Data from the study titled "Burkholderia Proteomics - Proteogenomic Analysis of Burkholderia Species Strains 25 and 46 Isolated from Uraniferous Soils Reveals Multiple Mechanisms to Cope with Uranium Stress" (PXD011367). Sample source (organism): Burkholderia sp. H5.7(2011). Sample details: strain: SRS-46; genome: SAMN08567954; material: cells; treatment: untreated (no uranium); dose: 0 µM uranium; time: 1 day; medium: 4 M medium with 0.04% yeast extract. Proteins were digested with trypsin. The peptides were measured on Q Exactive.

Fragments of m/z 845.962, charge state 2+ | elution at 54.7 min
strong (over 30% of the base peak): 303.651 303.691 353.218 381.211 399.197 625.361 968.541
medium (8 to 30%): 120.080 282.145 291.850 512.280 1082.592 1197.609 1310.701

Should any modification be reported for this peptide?
Yes. Present: cyclisation to pyroglutamate on the N-terminus.

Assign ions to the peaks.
[(399.20, "y3 +HDK"), (512.28, "y4 +L"), (625.36, "y5 +L"), (968.54, "y8 +PFV"), (1082.59, "y9 +N"), (1197.61, "y10 +D"), (1310.70, "y11 +L"), (282.15, "b3 +(pyro)-QVA"), (381.21, "b4 +V"), (353.22, "a4"), (120.08, "immonium F")]

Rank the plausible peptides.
{"(pyro)-QVAVLDNPFVLLHDK": 0.99}

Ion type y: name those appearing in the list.
y3, y4, y5, y8, y9, y10 and y11.

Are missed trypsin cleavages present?
No site was missed.

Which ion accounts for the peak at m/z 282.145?
That peak, m/z 282.145, is b3: the first 3 residues (QVA), charge 1+.